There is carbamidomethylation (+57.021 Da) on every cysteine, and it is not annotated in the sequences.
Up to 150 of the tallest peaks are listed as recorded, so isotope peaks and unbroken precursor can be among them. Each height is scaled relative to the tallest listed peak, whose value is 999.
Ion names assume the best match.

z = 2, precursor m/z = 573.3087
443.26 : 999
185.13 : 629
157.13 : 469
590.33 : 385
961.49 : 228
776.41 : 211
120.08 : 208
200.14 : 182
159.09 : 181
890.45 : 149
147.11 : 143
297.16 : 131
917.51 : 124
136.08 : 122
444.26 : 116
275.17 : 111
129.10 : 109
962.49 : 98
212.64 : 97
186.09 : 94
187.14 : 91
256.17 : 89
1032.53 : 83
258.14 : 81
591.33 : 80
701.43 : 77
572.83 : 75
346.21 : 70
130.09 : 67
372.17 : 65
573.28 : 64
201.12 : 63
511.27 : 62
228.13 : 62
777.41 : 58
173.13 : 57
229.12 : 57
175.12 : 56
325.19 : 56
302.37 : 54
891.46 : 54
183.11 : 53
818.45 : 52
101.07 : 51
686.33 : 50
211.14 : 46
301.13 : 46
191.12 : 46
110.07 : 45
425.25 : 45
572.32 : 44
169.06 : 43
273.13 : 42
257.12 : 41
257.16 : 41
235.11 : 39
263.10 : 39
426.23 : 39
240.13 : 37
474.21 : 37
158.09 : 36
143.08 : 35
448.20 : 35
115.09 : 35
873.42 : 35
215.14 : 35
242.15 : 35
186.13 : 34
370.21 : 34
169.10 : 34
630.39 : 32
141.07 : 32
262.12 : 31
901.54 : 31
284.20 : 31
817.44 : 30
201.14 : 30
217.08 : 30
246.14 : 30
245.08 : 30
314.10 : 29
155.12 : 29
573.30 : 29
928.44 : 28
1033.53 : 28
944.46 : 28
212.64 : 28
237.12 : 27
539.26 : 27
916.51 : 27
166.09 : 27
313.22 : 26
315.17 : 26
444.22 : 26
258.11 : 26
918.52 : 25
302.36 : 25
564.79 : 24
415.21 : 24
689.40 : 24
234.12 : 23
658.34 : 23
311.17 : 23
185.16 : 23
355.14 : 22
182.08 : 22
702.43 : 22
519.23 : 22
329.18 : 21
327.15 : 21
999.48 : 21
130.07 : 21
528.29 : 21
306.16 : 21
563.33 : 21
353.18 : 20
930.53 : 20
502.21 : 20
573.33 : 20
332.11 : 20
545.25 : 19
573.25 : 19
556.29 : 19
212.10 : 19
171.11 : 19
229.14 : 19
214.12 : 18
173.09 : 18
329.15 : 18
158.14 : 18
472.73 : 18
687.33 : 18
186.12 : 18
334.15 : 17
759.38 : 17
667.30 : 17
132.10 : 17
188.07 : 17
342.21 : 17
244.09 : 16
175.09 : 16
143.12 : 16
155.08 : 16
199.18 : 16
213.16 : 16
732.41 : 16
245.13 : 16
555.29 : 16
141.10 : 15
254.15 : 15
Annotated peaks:
immonium Q 101.07
int. AA-CO 115.09
immonium F 120.08
y1-H2O 129.10
y1-NH3 130.09
int. PA-CO 141.10
int. AA 143.08
y1 147.11
a2 157.13
int. AN-CO 158.09
a2 M+1 158.14
immonium W 159.09
int. PA 169.10
b2 185.13
int. AN 186.09
int. FP 245.13
b3 256.17
int. AAN 257.12
y2-H2O 257.16
y2-NH3 258.14
int. NW-CO 273.13
y2 275.17
int. PAQ 297.16
int. NW 301.13
int. WF-CO 306.16
y3-NH3 329.18
int. WF 334.15
a4 342.21
y3 346.21
b4-NH3 353.18
b4 370.21
int. ANW 372.17
y4-H2O 425.25
y4-NH3 426.23
y4 443.26
int. FPAQ 444.22
y4 M+1 444.26
int. NWF 448.20
y8-NH3 2+ 472.73
int. ANWF 519.23
a5 528.29
b5-NH3 539.26
int. NWFP 545.25
b5 556.29
parent-NH3 2+ 564.79
y5 590.33
y5 M+1 591.33
b6-NH3 686.33
b6-NH3 M+1 687.33
y6-NH3 759.38
y6 776.41
y6 M+1 777.41
y7-NH3 873.42
y7 890.45
y7 M+1 891.46
y8-NH3 944.46
y8 961.49
y8 M+1 962.49
y9 1032.53
y9 M+1 1033.53
Candidate: LAANWFPAQK (almost certain, 99%)
Modifications: none
Chemical formula: C55H80N14O13
Mass error: -0.1 ppm
Share of listed intensity explained: 65%
Residues the ladder does not order: none

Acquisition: The specimen is from Legionella pneumophila. Proteins were cut into peptides with trypsin. Instrument = Q Exactive; fragmentation = HCD.